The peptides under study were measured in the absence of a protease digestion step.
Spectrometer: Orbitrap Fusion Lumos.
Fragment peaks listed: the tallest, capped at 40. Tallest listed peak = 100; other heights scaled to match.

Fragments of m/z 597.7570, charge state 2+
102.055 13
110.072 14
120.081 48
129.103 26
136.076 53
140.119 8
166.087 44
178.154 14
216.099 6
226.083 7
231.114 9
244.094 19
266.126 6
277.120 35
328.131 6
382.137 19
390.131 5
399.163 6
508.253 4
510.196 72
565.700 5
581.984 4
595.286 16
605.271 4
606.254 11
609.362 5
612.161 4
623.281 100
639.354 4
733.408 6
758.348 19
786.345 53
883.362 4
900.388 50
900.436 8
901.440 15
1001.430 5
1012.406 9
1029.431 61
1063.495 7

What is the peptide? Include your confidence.
DEHQLYNEF
Reliability: 99%
Next best: none in contention

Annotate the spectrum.
102.06 [imm E], 110.07 [imm H], 120.08 [imm F], 136.08 [imm Y], 166.09 [y1+], 216.10 [internal NE-CO], 226.08 [internal NE-H2O], 244.09 [internal NE], 266.13 [internal HQ], 277.12 [y2-H2O+], 382.14 [b3+], 508.25 [internal EHQL], 510.20 [b4+], 595.29 [a5+], 605.27 [b5-H2O+], 606.25 [b5-NH3+], 623.28 [b5+], 758.35 [a6+], 786.35 [b6+], 883.36 [b7-NH3+], 900.39 [b7+], 1001.43 [a8+], 1012.41 [b8-NH3+], 1029.43 [b8+]

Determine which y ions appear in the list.
y1.

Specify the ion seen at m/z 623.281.
The ion b5+ gives the peak at m/z 623.281; it corresponds to the first 5 residues (DEHQL), charge 1+.

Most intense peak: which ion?
The signal at m/z 623.281 corresponds to b5+, namely the first 5 residues (DEHQL), charge 1+.

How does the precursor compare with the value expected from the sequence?
Computed m/z 597.7567, giving +0.4 ppm error.